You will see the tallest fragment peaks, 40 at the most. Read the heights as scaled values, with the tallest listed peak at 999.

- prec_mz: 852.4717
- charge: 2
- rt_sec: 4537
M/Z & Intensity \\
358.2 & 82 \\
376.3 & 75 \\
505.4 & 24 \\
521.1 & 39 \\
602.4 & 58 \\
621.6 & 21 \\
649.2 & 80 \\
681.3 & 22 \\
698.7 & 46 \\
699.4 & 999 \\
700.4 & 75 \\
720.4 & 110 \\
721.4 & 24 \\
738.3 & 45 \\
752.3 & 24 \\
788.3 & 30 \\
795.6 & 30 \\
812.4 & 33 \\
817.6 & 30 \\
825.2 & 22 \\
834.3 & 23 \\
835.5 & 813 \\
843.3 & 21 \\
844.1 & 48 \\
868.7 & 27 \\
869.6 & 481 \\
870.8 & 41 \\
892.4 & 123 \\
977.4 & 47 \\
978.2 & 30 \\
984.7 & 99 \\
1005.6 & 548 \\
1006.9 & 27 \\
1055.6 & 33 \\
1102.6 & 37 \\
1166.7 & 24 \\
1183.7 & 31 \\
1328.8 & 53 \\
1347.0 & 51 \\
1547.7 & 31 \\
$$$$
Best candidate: [TMT6plex]-QYQAN[Deamidated]GIPPEK[TMT6plex], 0.99
Mods: a TMT 6/10/11-plex tag on the N-terminus, deamidation on N5 and a TMT 6/10/11-plex tag on K11 | Calculated monoisotopic mass: 1702.9296 Da | Explained intensity: 86% | Bond coverage: 10 of 10 | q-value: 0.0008
Labelled peaks: 358.2: b1 | 376.3: y1 | 505.4: y2 | 602.4: y3 | 621.6: a3 | 649.2: b3 | 681.3: y4-H2O | 699.4: y4 | 700.4: y4 13C | 720.4: b4 | 721.4: b4 13C | 795.6: y5-NH3 | 812.4: y5 | 817.6: b5-H2O | 835.5: b5 | 869.6: y6 | 892.4: b6 | 984.7: y7 | 1005.6: b7 | 1055.6: y8 | 1102.6: b8 | 1166.7: y9-NH3 | 1183.7: y9

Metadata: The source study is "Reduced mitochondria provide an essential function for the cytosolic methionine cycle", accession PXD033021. Sample species: Paratrimastix pyriformis. Conditions of this sample: material: cells; tmt channels: differential centrifugation subcellular fractions (LOPIT). Protein cleavage by trypsin. Fragmentation: CID; instrument: Orbitrap Fusion. Fragment masses are of low resolution, good to about 0.5 m/z.